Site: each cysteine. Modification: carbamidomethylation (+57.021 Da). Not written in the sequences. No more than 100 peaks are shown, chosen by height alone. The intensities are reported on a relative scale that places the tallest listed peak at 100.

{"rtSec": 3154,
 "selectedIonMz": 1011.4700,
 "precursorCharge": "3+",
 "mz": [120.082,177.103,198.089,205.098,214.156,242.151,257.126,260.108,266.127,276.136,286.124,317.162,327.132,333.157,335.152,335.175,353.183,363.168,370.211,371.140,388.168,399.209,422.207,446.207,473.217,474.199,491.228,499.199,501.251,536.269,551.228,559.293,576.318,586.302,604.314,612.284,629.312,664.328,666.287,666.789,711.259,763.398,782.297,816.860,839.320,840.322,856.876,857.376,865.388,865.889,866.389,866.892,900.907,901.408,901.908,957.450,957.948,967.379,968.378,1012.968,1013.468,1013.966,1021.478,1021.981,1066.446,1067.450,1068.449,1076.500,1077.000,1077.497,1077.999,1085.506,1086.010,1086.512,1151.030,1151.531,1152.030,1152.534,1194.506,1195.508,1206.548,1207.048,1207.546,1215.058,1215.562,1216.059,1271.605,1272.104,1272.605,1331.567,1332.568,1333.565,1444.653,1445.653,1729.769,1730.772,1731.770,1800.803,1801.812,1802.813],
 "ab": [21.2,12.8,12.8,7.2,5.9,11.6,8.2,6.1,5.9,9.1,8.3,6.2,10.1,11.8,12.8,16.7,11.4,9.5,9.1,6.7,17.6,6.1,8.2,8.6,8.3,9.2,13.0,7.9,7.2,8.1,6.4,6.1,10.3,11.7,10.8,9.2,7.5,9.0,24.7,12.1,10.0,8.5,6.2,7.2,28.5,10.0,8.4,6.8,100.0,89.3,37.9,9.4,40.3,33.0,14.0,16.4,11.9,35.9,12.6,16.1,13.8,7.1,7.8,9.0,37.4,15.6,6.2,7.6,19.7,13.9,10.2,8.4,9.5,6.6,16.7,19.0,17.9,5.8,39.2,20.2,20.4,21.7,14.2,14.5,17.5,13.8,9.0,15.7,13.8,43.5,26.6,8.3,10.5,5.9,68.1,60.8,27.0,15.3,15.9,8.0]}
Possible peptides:
1. GTGFQIQMQQLAPGMIHQVQGACSECR (confidence 99%)
PTMs: only the fixed ones
Formula: C125H202N40O40S4
Monoisotopic mass: 3031.3885 Da
Mass error: -0.1 ppm
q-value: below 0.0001
Measured neutral mass: 3031.388 Da
Assigned peaks: 120.08 imm F, 177.10 internal GF-CO, 198.09 b3-H2O, 205.10 internal GF, 214.16 internal QI-CO, 242.15 internal QI, 257.13 internal QQ, 260.11 internal QM, 266.13 internal HQ, 276.14 internal FQ, 286.12 internal PGM, 333.16 internal GFQ, 335.15 y2, 335.18 a4, 363.17 b4, 370.21 internal QIQ, 388.17 internal QMQ, 399.21 internal PGMI, 473.22 b5-H2O, 474.20 b5-NH3, 491.23 b5, 501.25 internal QIQM, 536.27 internal PGMIH, 551.23 y4, 576.32 a6, 586.30 b6-H2O, 604.31 b6, 664.33 internal PGMIHQ, 666.29 y11++, 666.79 y11++ isotope, 711.26 y5, 782.30 y6, 816.86 y14++, 839.32 y7, 840.32 y7 isotope, 856.88 y15-NH3++, 857.38 y15-NH3++ isotope, 865.39 y15++, 865.89 y15++ isotope, 866.39 y15++ 2nd isotope, 866.89 y15++ 3rd isotope, 900.91 y16++, 901.41 y16++ isotope, 901.91 y16++ 2nd isotope, 957.45 y17++, 957.95 y17++ isotope, 967.38 y8, 968.38 y8 isotope, 1021.48 y18++, 1021.98 y18++ isotope, 1066.45 y9, 1067.45 y9 isotope, 1068.45 y9 2nd isotope, 1076.50 y19-H2O++, 1077.00 y19-NH3++, 1077.50 y19-NH3++ isotope, 1078.00 y19-NH3++ 2nd isotope, 1085.51 y19++, 1086.01 y19++ isotope, 1086.51 y19++ 2nd isotope, 1151.03 y20++, 1151.53 y20++ isotope, 1152.03 y20++ 2nd isotope, 1152.53 y20++ 3rd isotope, 1194.51 y10, 1195.51 y10 isotope, 1206.55 y21-NH3++, 1207.05 y21-NH3++ isotope, 1207.55 y21-NH3++ 2nd isotope, 1215.06 y21++, 1215.56 y21++ isotope, 1216.06 y21++ 2nd isotope, 1271.61 y22++, 1272.10 y22++ isotope, 1272.61 y22++ 2nd isotope, 1331.57 y11, 1332.57 y11 isotope, 1333.57 y11 2nd isotope, 1444.65 y12, 1445.65 y12 isotope, 1729.77 y15, 1730.77 y15 isotope, 1731.77 y15 2nd isotope, 1800.80 y16, 1801.81 y16 isotope, 1802.81 y16 2nd isotope

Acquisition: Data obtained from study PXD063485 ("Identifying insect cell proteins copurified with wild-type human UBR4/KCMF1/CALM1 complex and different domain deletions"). This one is from Trichoplusia ni. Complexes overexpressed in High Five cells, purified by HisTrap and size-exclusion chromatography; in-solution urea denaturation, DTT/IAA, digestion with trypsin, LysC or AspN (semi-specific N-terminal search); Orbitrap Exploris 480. Sample conditions: strain: High Five cells; material: purified recombinant human UBR4/KCMF1/CALM1 complex with copurified insect proteins; extract: HisTrap affinity and size-exclusion purification. The sample was digested using trypsin. These are HCD spectra acquired on Orbitrap Exploris 480.